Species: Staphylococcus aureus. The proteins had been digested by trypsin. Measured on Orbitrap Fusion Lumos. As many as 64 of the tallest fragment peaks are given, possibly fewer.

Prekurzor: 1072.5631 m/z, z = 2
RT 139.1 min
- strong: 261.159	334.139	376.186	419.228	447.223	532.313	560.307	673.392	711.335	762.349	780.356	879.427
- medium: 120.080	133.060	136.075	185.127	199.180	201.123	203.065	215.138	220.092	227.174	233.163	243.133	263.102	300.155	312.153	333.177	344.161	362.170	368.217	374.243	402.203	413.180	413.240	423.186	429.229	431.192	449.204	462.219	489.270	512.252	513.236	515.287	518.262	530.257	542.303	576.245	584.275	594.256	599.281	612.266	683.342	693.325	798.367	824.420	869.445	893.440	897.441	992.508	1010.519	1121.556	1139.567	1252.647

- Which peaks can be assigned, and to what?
  120.08 imm F
133.06 y1
136.08 imm Y
185.13 b2
203.07 y2-17
220.09 y2
300.16 b3
333.18 y3
334.14 internal ADF
344.16 internal PTY-18
362.17 internal PTY
374.24 internal FLI
376.19 internal DFL
419.23 a4
447.22 b4
449.20 internal PTYS
462.22 y4
489.27 internal DFLI
513.24 internal YSYV
532.31 a5
560.31 b5
612.27 internal PTYSY
673.39 b6
711.34 internal PTYSYV

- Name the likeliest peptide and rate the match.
  * IADFLIPTYSYVSVIELSN | 99%

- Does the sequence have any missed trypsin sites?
  There are none.

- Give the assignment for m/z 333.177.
  m/z 333.177 is due to y3, that is, the last 3 residues (LSN), charge 1+.

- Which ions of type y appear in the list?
  y1, y2, y3 and y4.